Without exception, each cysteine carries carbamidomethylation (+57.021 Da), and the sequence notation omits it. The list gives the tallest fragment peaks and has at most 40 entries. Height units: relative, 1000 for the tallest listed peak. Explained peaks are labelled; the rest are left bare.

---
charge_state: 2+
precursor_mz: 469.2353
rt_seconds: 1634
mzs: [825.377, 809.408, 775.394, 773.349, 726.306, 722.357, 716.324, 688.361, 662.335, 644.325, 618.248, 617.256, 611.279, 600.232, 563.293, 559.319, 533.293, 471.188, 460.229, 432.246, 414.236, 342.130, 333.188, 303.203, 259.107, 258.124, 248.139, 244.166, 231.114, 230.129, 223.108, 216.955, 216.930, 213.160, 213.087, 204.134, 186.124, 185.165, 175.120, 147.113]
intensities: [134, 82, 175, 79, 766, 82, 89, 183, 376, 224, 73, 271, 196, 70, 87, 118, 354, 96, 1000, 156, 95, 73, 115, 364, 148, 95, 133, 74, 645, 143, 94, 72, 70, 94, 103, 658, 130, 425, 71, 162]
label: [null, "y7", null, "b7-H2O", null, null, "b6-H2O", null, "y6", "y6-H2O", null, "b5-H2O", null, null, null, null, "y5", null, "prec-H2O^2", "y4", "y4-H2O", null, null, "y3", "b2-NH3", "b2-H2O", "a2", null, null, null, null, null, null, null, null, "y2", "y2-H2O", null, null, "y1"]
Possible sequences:
1) QFETEVGK: 0.99
PTMs: none | Share of listed intensity explained: 53% | Species: Bos taurus

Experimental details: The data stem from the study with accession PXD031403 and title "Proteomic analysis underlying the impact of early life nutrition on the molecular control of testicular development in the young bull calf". Derived from Bos taurus. Sample details: material: testes parenchyma. The protein sample was treated with trypsin for digestion. Which instrument and fragmentation? Q Exactive and HCD.